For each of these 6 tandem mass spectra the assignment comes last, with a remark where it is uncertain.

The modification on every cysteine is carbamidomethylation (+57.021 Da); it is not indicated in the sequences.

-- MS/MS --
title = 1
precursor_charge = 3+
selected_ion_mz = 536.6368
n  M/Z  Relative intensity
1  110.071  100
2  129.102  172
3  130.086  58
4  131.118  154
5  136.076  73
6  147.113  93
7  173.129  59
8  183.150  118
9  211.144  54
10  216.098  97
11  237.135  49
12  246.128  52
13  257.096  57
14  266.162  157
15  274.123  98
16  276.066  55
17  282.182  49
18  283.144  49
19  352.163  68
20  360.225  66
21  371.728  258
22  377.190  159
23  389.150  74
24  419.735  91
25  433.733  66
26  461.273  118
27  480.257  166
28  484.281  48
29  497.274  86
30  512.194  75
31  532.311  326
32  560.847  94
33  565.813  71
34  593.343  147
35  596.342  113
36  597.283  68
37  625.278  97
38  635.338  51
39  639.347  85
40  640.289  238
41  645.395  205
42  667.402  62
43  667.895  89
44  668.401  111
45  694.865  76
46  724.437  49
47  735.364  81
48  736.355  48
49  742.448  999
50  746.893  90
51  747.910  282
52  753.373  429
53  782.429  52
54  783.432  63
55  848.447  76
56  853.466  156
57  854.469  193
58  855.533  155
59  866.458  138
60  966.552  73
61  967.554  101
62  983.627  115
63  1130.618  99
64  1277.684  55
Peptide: LCDVHKIPLATNVK (very high)
PTMs: only the fixed ones; Elemental formula: C71H122N20O20S; Calculated monoisotopic mass: 1606.8865 Da
Fragment matches:
147.113  y1+
360.225  y3+
461.273  y4+
532.311  y5+
645.395  y6+
742.448  y7+
371.728  y7++
855.533  y8+
983.627  y9+
560.847  y10++
667.895  y12++
747.910  y13++
274.123  b2+
389.150  b3+
625.278  b5+
753.373  b6+
377.190  b6++
866.458  b7+
433.733  b7++
129.102  y1-H2O+
130.086  y1-NH3+
724.437  y7-H2O+
735.364  b6-H2O+
848.447  b7-H2O+
565.813  b10-NH3++
246.128  a2+
597.283  a5+
183.150  internal-IP-CO
211.144  internal-IP
216.098  internal-TN
237.135  internal-VH
266.162  internal-HK
276.066  internal-CD
282.182  internal-PLA
352.163  internal-DVH
480.257  internal-DVHK
497.274  internal-PLATN
512.194  internal-CDVH
596.342  internal-PLATNV
110.071  Imm-H
668.401  y12++ iso1
736.355  b6-H2O+ iso1

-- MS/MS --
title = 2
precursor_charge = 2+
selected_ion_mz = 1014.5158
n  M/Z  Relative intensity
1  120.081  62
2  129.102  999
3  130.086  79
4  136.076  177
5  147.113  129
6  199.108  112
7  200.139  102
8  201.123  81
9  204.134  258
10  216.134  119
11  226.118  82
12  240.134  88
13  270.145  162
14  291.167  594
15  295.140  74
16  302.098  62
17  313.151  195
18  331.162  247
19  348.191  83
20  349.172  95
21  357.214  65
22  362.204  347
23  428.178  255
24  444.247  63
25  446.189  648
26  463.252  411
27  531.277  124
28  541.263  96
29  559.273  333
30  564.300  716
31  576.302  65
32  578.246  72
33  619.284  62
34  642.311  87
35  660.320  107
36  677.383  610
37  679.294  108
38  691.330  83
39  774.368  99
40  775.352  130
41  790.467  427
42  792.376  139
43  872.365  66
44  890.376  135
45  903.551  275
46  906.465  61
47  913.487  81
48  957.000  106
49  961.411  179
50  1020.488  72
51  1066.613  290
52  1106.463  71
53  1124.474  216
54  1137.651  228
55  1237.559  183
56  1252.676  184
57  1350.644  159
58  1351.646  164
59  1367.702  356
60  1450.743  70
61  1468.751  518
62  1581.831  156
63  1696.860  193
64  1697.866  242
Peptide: N[Deamidated]SKDLTDDAYLLLTTASGK via the M+1 peak (very high)
PTMs: deamidation on N1; Elemental formula: C87H143N21O34; Calculated monoisotopic mass: 2026.0106 Da
Fragment matches:
147.113  y1+
204.134  y2+
291.167  y3+
362.204  y4+
463.252  y5+
564.300  y6+
677.383  y7+
790.467  y8+
903.551  y9+
1066.613  y10+
1137.651  y11+
1252.676  y12+
1367.702  y13+
1468.751  y14+
1581.831  y15+
1696.860  y16+
331.162  b3+
446.189  b4+
559.273  b5+
660.320  b6+
775.352  b7+
890.376  b8+
961.411  b9+
1124.474  b10+
1237.559  b11+
619.284  b11++
1350.644  b12+
129.102  y1-H2O+
130.086  y1-NH3+
1450.743  y14-H2O+
313.151  b3-H2O+
428.178  b4-H2O+
541.263  b5-H2O+
642.311  b6-H2O+
872.365  b8-H2O+
1106.463  b10-H2O+
531.277  a5+
216.134  internal-SK
302.098  internal-DDA
348.191  internal-AYL
357.214  internal-KDL
444.247  internal-SKDL
136.076  Imm-Y
1351.646  b12+ iso1
1697.866  y16+ iso1

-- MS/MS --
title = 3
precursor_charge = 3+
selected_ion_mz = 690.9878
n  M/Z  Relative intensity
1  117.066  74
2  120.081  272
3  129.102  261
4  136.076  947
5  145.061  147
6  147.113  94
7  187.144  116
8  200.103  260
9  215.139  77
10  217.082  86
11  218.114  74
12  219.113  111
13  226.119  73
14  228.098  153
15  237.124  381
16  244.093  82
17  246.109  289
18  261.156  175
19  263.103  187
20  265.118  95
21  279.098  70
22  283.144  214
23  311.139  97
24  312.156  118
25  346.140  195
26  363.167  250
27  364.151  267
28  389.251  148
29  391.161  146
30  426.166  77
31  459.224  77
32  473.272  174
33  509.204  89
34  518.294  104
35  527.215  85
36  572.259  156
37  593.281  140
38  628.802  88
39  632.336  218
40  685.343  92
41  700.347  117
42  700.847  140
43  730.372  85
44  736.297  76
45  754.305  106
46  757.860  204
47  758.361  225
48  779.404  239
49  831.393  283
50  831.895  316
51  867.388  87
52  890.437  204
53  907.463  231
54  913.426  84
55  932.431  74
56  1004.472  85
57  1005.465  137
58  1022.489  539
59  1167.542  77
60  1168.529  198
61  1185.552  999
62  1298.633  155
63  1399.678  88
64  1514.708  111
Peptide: SGTYFDTIYN[Deamidated]QFNEKNK via the M+1 peak (very high)
PTMs: deamidation on N10; Elemental formula: C93H132N22O32; Calculated monoisotopic mass: 2068.9378 Da
Fragment matches:
147.113  y1+
261.156  y2+
389.251  y3+
518.294  y4+
632.336  y5+
779.404  y6+
907.463  y7+
1022.489  y8+
1185.552  y9+
593.281  y9++
1298.633  y10+
1399.678  y11+
700.347  y11++
1514.708  y12+
757.860  y12++
831.393  y13++
145.061  b2+
246.109  b3+
129.102  y1-H2O+
890.437  y7-NH3+
1004.472  y8-H2O+
1005.465  y8-NH3+
1167.542  y9-H2O+
1168.529  y9-NH3+
228.098  b3-H2O+
391.161  b4-H2O+
754.305  b7-H2O+
867.388  b8-H2O+
117.066  a2+
218.114  a3+
187.144  internal-TI-CO
215.139  internal-TI
217.082  internal-DT
237.124  internal-TY-CO
244.093  internal-N[Deamidated]Q
263.103  internal-FD
265.118  internal-TY
279.098  internal-YN[Deamidated]
283.144  internal-YF-CO
311.139  internal-YF
346.140  internal-FDT-H2O
364.151  internal-FDT
426.166  internal-YFD
527.215  internal-TYFD
120.081  Imm-F
136.076  Imm-Y
700.847  y11++ iso1
758.361  y12++ iso1
831.895  y13++ iso1

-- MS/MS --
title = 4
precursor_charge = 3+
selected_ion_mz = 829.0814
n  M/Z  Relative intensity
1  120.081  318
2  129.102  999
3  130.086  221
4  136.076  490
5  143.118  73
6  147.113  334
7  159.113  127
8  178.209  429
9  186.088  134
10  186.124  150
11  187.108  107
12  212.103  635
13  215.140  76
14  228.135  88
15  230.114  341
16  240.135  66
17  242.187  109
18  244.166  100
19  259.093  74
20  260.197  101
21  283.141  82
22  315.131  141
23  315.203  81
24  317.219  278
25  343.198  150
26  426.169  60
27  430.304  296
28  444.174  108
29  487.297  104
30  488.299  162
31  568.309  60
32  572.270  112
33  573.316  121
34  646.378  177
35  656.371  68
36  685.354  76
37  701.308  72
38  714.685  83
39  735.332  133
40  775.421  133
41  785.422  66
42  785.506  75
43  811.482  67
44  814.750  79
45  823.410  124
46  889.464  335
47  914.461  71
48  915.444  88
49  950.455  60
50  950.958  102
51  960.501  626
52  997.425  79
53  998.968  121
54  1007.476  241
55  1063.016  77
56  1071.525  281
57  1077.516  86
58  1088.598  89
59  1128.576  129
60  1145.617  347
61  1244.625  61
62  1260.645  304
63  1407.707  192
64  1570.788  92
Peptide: unknown

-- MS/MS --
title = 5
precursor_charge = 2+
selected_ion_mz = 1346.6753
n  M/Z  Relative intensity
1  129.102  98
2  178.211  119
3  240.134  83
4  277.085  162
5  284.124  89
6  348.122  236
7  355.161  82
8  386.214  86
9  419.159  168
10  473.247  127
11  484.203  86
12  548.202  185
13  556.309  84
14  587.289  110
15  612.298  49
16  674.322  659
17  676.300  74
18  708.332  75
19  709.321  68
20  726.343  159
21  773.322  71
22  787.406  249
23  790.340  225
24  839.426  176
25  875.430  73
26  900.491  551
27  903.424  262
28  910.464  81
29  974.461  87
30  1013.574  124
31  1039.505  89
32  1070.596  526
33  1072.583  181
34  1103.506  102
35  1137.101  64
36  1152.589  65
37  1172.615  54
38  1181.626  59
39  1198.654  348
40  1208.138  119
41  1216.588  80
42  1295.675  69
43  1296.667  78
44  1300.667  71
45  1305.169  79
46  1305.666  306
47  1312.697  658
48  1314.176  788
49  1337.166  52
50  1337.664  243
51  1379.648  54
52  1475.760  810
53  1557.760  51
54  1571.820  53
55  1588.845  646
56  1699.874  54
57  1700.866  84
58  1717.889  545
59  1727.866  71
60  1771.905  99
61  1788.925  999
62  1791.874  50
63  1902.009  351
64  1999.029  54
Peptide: M[Oxidation]EAAEKNIAELYNQGILISNSGGPR via the M+1 peak (very high)
PTMs: oxidation on M1; Elemental formula: C114H187N33O40S; Calculated monoisotopic mass: 2690.3334 Da
Fragment matches:
386.214  y4+
473.247  y5+
587.289  y6+
674.322  y7+
787.406  y8+
900.491  y9+
1013.574  y10+
1070.596  y11+
1198.654  y12+
1312.697  y13+
1475.760  y14+
1588.845  y15+
1717.889  y16+
1788.925  y17+
1902.009  y18+
1072.583  y20++
1137.101  y21++
1172.615  y22++
1208.138  y23++
277.085  b2+
348.122  b3+
419.159  b4+
548.202  b5+
676.300  b6+
790.340  b7+
903.424  b8+
974.461  b9+
1103.506  b10+
1216.588  b11+
1379.648  b12+
1791.874  b16+
1181.626  y12-NH3+
1295.675  y13-NH3+
1571.820  y15-NH3+
1699.874  y16-H2O+
1700.866  y16-NH3+
1771.905  y17-NH3+
1999.029  y19-NH3+
284.124  b3-CH4SO+
355.161  b4-CH4SO+
484.203  b5-CH4SO+
612.298  b6-CH4SO+
726.343  b7-CH4SO+
839.426  b8-CH4SO+
910.464  b9-CH4SO+
1039.505  b10-CH4SO+
1152.589  b11-CH4SO+
1557.760  b14-CH4SO+
1727.866  b16-CH4SO+
875.430  a8+
1314.176  prec-CH4SO++
1337.166  prec-H2O++
1337.664  prec-NH3++
1296.667  y13-NH3+ iso1

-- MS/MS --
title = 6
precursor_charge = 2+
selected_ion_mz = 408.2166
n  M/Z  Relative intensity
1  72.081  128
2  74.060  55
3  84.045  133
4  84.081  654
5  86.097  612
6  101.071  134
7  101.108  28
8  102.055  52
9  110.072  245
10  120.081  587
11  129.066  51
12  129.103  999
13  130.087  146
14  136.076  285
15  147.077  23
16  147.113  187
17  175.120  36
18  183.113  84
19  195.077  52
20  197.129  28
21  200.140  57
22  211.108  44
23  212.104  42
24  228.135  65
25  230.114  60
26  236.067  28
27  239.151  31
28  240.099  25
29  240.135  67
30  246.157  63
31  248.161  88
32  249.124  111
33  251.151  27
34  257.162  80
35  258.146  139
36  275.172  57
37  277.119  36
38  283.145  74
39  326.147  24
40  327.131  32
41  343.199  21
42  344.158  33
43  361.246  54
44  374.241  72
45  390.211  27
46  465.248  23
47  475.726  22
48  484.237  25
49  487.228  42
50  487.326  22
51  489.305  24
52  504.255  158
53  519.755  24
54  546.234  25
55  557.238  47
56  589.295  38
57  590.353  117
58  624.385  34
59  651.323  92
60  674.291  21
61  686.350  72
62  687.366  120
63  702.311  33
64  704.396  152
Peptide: no reliable match

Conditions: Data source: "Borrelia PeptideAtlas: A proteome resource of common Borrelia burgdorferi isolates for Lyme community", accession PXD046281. This one is from Borreliella burgdorferi. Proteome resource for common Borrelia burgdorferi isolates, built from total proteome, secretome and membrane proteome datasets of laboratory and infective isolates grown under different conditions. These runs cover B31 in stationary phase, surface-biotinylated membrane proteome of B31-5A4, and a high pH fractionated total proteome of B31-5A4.